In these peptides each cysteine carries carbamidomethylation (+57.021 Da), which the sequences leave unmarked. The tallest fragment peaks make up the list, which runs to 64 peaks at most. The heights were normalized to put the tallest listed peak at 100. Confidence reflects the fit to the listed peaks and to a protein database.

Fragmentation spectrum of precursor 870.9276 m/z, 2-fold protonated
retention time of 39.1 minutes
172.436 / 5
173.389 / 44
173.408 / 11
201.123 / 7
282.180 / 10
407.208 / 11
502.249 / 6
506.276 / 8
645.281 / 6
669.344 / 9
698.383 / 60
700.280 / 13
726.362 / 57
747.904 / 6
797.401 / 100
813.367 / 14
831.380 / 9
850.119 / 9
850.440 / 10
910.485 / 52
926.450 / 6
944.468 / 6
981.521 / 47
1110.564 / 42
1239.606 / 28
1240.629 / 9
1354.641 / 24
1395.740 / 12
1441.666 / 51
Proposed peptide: LSVSDEEAIAGYVMTR 99%
Mods: none | Monoisotopic mass: 1739.8400 Da | Mass error: +0.4 ppm | Share of listed intensity explained: 72% | Backbone bonds with an ion: 12 of 15 | Measured neutral mass: 1739.841 Da | Order not fixed by the main ion series: L1-S2, M14-R16
Matched peaks:
172.436 / 5 <?>
173.389 / 44 <?>
173.408 / 11 <?>
201.123 / 7 <b_2>
282.180 / 10 <b_3-H2O>
407.208 / 11 <y_3>
502.249 / 6 <b_5>
506.276 / 8 <y_4>
645.281 / 6 <?>
669.344 / 9 <y_5>
698.383 / 60 <?>
700.280 / 13 <?>
726.362 / 57 <y_6>
747.904 / 6 <?>
797.401 / 100 <y_7>
813.367 / 14 <b_8-H2O>
831.380 / 9 <b_8>
850.119 / 9 <?>
850.440 / 10 <?>
910.485 / 52 <y_8>
926.450 / 6 <b_9-H2O>
944.468 / 6 <b_9>
981.521 / 47 <y_9>
1110.564 / 42 <y_10>
1239.606 / 28 <y_11>
1240.629 / 9 <?>
1354.641 / 24 <y_12>
1395.740 / 12 <?>
1441.666 / 51 <y_13>

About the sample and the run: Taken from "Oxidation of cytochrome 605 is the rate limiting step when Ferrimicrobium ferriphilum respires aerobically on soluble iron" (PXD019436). Organism: Ferrimicrobium acidiphilum DSM 19497. Experimental condition: run type: fraction series; strain: DSM 19497; material: cells; fraction: basic reverse phase fraction 08. Proteins were cut into peptides with trypsin. Note that the data were acquired on Orbitrap Fusion with HCD fragmentation.